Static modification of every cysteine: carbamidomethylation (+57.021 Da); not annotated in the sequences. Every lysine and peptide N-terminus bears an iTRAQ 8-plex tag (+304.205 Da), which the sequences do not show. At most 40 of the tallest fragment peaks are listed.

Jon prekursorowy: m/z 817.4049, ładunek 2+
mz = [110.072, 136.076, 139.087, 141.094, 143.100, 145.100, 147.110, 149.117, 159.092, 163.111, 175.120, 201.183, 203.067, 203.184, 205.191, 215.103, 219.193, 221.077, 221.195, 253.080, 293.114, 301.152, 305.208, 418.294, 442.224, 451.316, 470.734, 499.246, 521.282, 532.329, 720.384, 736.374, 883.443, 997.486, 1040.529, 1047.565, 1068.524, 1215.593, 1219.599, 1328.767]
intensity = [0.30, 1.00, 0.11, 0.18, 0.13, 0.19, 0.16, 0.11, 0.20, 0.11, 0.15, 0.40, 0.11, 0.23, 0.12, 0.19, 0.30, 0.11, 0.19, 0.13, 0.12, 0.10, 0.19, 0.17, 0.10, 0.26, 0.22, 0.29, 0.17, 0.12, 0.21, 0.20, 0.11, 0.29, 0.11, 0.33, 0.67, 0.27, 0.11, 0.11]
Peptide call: TDTNFGGAFVVDS - 0.99
PTMs: only the fixed ones
Molecular formula: C65[13C]7H108N17[15N]O25
Mass error: +0.9 ppm
Share of listed intensity explained: 24%
Cleavages seen: 7 of 12
Taxon: Penaeus vannamei
Termini: one end was not made by the enzyme
Annotation: y2 221.08; b2 521.28; b4 736.37; b5 883.44; b7 997.49; b8 1068.52; b9 1215.59; y2-H2O 203.07; a8 1040.53

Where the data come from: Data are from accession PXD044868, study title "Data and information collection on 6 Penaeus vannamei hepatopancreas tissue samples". The sample was sourced from Penaeus vannamei. The sample: material: hepatopancreas; treatment: white spot syndrome virus infection; time: 12 h post infection. Protein digestion was performed with trypsin. For these measurements the instrument was Q Exactive HF.